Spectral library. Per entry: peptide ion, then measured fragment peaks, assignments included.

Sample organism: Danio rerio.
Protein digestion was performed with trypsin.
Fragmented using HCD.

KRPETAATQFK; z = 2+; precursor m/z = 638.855
147.113,61.19 "y1"
185.104,15.34
227.225,11.97
230.114,8.98 "int TQ"
268.178,35.00 "b2-NH3"
276.171,13.45 "y2-H2O"
279.135,34.38
285.204,32.92 "b2"
294.182,82.46 "y2"
345.676,9.29
354.681,17.65
377.714,10.51 "b7++"
404.230,10.07 "y3-H2O"
405.213,16.13 "y3-NH3"
419.233,16.43 "b8-H2O++"
422.211,11.86
422.249,6.85
427.747,9.23
428.239,15.61 "b8++"
436.210,5.86
436.752,20.55
474.750,7.37
478.268,4.82
483.263,16.58 "b9-H2O++"
483.759,13.40 "b9-NH3++"
492.268,29.88 "b9++"
500.261,11.75
511.300,11.03 "b4"
523.287,13.89 "y4"
548.786,9.62
551.803,5.11
556.799,6.27 "b10-H2O++"
565.802,15.90 "b10++"
574.807,8.56 "y10++"
594.330,8.74 "y5"
616.843,9.15
621.338,5.80
629.851,25.99 "parent-H2O++"
630.344,41.01 "parent-NH3++"
655.391,5.20 "a6"
683.386,13.08 "b6"
708.354,7.84
726.429,9.60 "a7"
754.422,37.04 "b7"
766.412,9.59 "y7"
811.442,10.31
827.476,14.03 "a8"
837.459,28.81 "b8-H2O"
843.426,13.26
855.471,35.18 "b8"
871.418,19.22
872.499,13.70
888.444,14.65
939.503,11.42
954.459,8.28
955.535,33.42 "a9"
965.517,5.93 "b9-H2O"
966.503,6.04 "b9-NH3"
983.529,100.00 "b9"
992.507,58.83 "y9"
999.515,24.88
1102.602,40.67 "a10"
1130.598,37.63 "b10"
1148.612,11.24 "y10"
Certainty: near certain, 99%

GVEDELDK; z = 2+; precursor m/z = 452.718
102.055,7.90 "immonium E"
104.053,3.13
110.072,1.99
129.103,100.00 "a2"
130.087,3.43 "y1-NH3"
136.076,1.52
147.077,1.07
147.113,9.33 "y1"
157.098,17.03 "b2"
175.119,3.27
181.061,1.52
197.129,1.10
199.072,2.02
201.124,1.83 "int VE-CO"
215.139,1.11 "int EL-CO"
217.082,1.37 "int ED-CO"
222.096,1.07
226.083,1.64
226.119,1.77
227.067,3.99 "int ED-H2O"
227.226,1.24
229.119,1.25 "int VE"
243.135,1.32 "int EL"
244.129,1.93 "y2-H2O"
245.077,6.58 "int ED"
262.140,17.60 "y2"
267.117,2.51
288.204,2.39
328.115,1.19
340.151,1.27 "int DEL-H2O"
354.142,1.18
356.110,4.52 "int EDE-H2O"
358.162,1.74 "int DEL"
374.120,8.08 "int EDE"
375.129,1.23
375.225,7.62 "y3"
401.288,2.75
423.189,1.57
441.199,1.24
469.195,1.02
486.257,3.71 "y4-H2O"
504.267,8.02 "y4"
531.316,1.43
532.328,2.11
609.301,3.04
618.347,2.73
619.295,11.25 "y5"
643.361,1.11
660.386,1.35
730.327,11.15 "y6-H2O"
748.338,37.96 "y6"
772.364,1.10
Certainty: near certain, 99%